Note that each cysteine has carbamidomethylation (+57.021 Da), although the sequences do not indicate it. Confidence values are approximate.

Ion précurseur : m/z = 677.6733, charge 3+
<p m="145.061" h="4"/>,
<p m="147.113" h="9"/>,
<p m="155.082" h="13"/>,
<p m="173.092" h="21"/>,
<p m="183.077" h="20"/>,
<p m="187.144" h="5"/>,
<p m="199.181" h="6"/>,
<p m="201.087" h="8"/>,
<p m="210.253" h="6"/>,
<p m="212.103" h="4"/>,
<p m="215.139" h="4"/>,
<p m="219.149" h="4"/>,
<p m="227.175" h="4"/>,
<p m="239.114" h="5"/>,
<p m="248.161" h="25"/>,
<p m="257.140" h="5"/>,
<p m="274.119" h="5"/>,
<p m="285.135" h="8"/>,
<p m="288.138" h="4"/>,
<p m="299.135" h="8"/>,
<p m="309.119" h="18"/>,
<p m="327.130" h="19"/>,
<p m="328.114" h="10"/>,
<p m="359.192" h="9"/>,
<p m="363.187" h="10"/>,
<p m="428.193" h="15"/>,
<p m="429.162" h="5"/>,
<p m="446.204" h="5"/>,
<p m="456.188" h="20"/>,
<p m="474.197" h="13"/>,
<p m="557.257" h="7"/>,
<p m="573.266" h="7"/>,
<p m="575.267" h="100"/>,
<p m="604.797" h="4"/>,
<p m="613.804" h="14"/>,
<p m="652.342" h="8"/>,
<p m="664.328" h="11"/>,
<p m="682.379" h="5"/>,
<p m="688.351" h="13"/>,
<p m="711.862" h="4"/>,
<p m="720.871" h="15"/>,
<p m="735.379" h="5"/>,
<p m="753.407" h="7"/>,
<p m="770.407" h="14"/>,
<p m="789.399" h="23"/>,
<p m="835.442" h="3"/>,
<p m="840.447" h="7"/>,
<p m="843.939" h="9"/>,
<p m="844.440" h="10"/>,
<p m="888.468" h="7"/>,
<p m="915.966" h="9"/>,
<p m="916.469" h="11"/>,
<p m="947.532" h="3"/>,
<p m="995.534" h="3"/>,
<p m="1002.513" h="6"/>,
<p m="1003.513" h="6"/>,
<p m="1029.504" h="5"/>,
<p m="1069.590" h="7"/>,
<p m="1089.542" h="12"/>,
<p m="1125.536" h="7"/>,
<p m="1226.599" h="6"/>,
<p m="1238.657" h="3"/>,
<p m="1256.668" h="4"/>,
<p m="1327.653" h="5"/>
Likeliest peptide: EAGSFVLTHSNVTIPDDTK
Probability: 0.99
Modifications: none; Calculated monoisotopic mass: 2029.9956 Da; Error: +1.2 ppm; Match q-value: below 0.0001; From protein: Fructose-1,6-bisphosphatase class 1 1 (fbp1, Q0KCY0); Location: 185-203
Assignments:
<p m="145.061" h="4"/> = internal-GS,
<p m="147.113" h="9"/> = y1,
<p m="155.082" h="13"/> = none,
<p m="173.092" h="21"/> = a2,
<p m="183.077" h="20"/> = b2-H2O,
<p m="187.144" h="5"/> = internal-LT-CO,
<p m="199.181" h="6"/> = none,
<p m="201.087" h="8"/> = b2,
<p m="210.253" h="6"/> = none,
<p m="212.103" h="4"/> = none,
<p m="215.139" h="4"/> = internal-LT,
<p m="219.149" h="4"/> = none,
<p m="227.175" h="4"/> = none,
<p m="239.114" h="5"/> = internal-TH,
<p m="248.161" h="25"/> = y2,
<p m="257.140" h="5"/> = none,
<p m="274.119" h="5"/> = none,
<p m="285.135" h="8"/> = none,
<p m="288.138" h="4"/> = y5^2,
<p m="299.135" h="8"/> = none,
<p m="309.119" h="18"/> = none,
<p m="327.130" h="19"/> = b4-H2O,
<p m="328.114" h="10"/> = internal-PDD,
<p m="359.192" h="9"/> = none,
<p m="363.187" h="10"/> = y3,
<p m="428.193" h="15"/> = none,
<p m="429.162" h="5"/> = internal-PDDT,
<p m="446.204" h="5"/> = none,
<p m="456.188" h="20"/> = none,
<p m="474.197" h="13"/> = b5-H2O,
<p m="557.257" h="7"/> = y5-H2O,
<p m="573.266" h="7"/> = b6-H2O,
<p m="575.267" h="100"/> = y5,
<p m="604.797" h="4"/> = y11-H2O^2,
<p m="613.804" h="14"/> = y11^2,
<p m="652.342" h="8"/> = none,
<p m="664.328" h="11"/> = y12^2,
<p m="682.379" h="5"/> = none,
<p m="688.351" h="13"/> = y6,
<p m="711.862" h="4"/> = y13-H2O^2,
<p m="720.871" h="15"/> = y13^2,
<p m="735.379" h="5"/> = none,
<p m="753.407" h="7"/> = none,
<p m="770.407" h="14"/> = y14^2,
<p m="789.399" h="23"/> = y7,
<p m="835.442" h="3"/> = none,
<p m="840.447" h="7"/> = none,
<p m="843.939" h="9"/> = y15^2,
<p m="844.440" h="10"/> = y15^2 13C,
<p m="888.468" h="7"/> = y8,
<p m="915.966" h="9"/> = y17^2,
<p m="916.469" h="11"/> = y17^2 13C,
<p m="947.532" h="3"/> = none,
<p m="995.534" h="3"/> = none,
<p m="1002.513" h="6"/> = y9,
<p m="1003.513" h="6"/> = y9 13C,
<p m="1029.504" h="5"/> = b10,
<p m="1069.590" h="7"/> = none,
<p m="1089.542" h="12"/> = y10,
<p m="1125.536" h="7"/> = b11-H2O,
<p m="1226.599" h="6"/> = y11,
<p m="1238.657" h="3"/> = none,
<p m="1256.668" h="4"/> = none,
<p m="1327.653" h="5"/> = y12

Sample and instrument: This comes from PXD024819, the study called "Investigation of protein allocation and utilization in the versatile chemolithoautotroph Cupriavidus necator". Taxon: Cupriavidus necator H16. The sample: strain: H16 (DSM 428); genome: GCA_000009285.2; material: whole cells; setting: chemostat steady state; medium: minimal medium, ammonium limitation (fructose carbon source); dilution rate: 0.25 per hour. Protein digestion was performed with trypsin. Acquisition: HCD on Q Exactive HF.